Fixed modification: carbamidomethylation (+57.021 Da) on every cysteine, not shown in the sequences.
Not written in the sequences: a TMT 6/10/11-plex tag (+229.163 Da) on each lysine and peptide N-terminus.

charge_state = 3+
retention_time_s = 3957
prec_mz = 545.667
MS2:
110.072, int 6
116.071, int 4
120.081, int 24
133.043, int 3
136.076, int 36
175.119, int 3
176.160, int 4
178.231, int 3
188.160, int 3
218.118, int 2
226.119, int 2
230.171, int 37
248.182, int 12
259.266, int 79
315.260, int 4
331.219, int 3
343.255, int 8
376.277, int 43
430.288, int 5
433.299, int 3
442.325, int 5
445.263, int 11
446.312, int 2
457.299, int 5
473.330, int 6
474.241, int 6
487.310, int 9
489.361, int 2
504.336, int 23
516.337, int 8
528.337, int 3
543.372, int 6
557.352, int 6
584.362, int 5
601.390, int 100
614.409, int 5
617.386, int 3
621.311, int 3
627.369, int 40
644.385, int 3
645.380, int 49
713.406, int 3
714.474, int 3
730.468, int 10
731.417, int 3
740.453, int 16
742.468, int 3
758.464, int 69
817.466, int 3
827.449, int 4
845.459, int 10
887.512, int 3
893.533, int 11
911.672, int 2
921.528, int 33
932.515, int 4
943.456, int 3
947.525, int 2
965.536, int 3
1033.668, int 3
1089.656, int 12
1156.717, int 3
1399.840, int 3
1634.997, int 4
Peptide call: TNVTLYIPQK
Estimated confidence: 99%
Calculated mass: 1633.9809 Da
Matched intensity: 65%
Bond coverage: 8 of 9
Source protein: Uncharacterized protein YvlB (yvlB, O34628)
Location: 174-183
Neutral mass: 1633.979 Da
Residues whose order the peaks leave open: V3-T4
Interpreted peaks: [(376.277, "y1"), (504.336, "y2"), (601.390, "y3"), (714.474, "y4"), (331.219, "b1"), (445.263, "b2"), (645.380, "b4"), (758.464, "b5"), (921.528, "b6"), (487.310, "y2-NH3"), (584.362, "y3-NH3"), (644.385, "y9-NH3^2+"), (627.369, "b4-H2O"), (740.453, "b5-H2O"), (516.337, "a3"), (617.386, "a4"), (730.468, "a5"), (893.533, "a6"), (1634.997, "precursor"), (226.119, "int(PQ)"), (136.076, "immonium Y"), (230.171, "whole tag")]

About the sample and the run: The sample material stems from Bacillus subtilis PY79. Sample conditions: strain: PY79; material: mature spores; extract: high pH reversed-phase peptide fraction; fraction: 6. The proteins had been digested by trypsin. The instrument was Orbitrap Fusion.